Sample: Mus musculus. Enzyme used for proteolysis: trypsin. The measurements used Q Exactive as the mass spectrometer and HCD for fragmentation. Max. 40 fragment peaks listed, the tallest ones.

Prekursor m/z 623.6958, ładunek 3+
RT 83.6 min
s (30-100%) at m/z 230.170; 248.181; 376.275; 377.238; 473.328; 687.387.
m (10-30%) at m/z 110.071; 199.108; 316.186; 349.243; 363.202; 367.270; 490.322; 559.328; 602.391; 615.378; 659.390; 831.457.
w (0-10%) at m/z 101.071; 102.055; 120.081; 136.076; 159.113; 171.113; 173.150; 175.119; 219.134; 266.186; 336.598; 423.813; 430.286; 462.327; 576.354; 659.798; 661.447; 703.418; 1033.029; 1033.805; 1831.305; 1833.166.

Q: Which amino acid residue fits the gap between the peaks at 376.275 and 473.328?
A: The interval measures 97.053 and matches proline (P), residue mass 97.053.

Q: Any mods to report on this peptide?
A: Yes. On the peptide: a TMT 6/10/11-plex tag on the N-terminus and a TMT 6/10/11-plex tag on K13.

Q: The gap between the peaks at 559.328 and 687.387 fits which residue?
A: The residue matching the gap of 128.059 is glutamine (Q), residue mass 128.059.

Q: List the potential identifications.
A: [+229.1629]-TVEQPPVSVTEPK[+229.1629] (0.99)

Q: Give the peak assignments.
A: immonium Q 101.071, immonium E 102.055, cleaved tag 230.170, y1 376.275, b2 430.286, y2 473.328, b3 559.328, a4 659.390, b4 687.387, y4 703.418

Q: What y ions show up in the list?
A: y1, y2 and y4.

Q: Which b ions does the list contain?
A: b2, b3 and b4.

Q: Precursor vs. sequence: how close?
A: Taking 623.6960 as the calculated m/z, the error equals -0.3 ppm.

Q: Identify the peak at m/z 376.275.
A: That peak, m/z 376.275, is y1: the last residue (K), charge 1+.